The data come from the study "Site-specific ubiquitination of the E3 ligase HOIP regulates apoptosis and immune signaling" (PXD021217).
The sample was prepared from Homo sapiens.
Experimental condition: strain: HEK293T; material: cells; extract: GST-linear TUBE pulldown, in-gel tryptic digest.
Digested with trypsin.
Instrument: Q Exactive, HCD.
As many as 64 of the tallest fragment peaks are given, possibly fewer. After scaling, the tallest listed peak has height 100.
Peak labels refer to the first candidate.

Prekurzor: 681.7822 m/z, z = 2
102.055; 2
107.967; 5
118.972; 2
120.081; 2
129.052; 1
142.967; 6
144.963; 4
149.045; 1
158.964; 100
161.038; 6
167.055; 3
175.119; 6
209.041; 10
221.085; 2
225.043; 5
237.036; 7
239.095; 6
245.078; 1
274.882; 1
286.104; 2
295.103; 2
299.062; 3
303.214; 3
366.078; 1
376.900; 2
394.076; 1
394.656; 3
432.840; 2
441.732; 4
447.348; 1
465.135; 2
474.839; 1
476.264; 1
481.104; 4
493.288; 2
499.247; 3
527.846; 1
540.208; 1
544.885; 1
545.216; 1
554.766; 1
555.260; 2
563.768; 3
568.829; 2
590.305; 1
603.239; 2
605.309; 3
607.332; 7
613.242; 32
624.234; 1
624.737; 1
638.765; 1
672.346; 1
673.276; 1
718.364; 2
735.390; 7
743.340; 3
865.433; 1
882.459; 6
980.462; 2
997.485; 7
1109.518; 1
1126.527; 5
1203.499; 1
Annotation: 175.119 = y1; 303.214 = y2; 493.288 = y3; 607.332 = y4; 735.390 = y5; 882.459 = y6; 441.732 = y6^2+; 997.485 = y7; 499.247 = y7^2+; 1126.527 = y8; 563.768 = y8^2+; 237.036 = b2; 366.078 = b3; 481.104 = b4; 476.264 = y3-17; 590.305 = y4-17; 718.364 = y5-17; 865.433 = y6-17; 980.462 = y7-17; 554.766 = y8-18^2+; 555.260 = y8-17^2+; 209.041 = a2; 394.076 = internal C[+45.9877]ED; 102.055 = immonium E; 120.081 = immonium F
Peptide matches:
  SC[+45.9877]EDFQNW[+3.9949]KR: 40%